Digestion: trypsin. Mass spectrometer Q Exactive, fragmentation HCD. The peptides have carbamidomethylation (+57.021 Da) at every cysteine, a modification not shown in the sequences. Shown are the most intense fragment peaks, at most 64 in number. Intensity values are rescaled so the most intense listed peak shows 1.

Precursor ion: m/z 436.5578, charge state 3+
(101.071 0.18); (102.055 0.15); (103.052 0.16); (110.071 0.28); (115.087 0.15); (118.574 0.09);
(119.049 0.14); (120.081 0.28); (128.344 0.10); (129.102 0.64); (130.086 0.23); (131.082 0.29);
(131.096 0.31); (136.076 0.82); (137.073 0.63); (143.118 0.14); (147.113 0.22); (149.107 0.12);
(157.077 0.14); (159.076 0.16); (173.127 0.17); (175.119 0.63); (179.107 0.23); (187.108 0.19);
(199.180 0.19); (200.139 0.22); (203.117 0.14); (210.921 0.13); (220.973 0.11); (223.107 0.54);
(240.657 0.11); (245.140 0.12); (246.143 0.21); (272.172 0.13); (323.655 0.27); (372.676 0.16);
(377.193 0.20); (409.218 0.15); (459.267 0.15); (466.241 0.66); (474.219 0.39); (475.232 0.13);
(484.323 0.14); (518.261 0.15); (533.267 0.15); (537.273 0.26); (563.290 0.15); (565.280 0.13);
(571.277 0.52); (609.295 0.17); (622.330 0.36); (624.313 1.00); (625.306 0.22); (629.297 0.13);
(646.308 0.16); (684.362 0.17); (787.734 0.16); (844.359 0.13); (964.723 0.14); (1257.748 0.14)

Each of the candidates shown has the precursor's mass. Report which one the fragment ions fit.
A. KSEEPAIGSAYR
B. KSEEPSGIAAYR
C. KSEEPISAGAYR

C fits best. Per candidate, the matched b and y ions number 4 for A, 4 for B and 8 for C.

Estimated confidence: confident
Ion assignments: immonium E 102.055; immonium Y 136.076; y1+ 175.119; b7-H2O++ 377.193; y3+ 409.218; y4+ 466.241; b4+ 474.219; y5+ 537.273; b5+ 571.277; y6+ 624.313; b6+ 684.362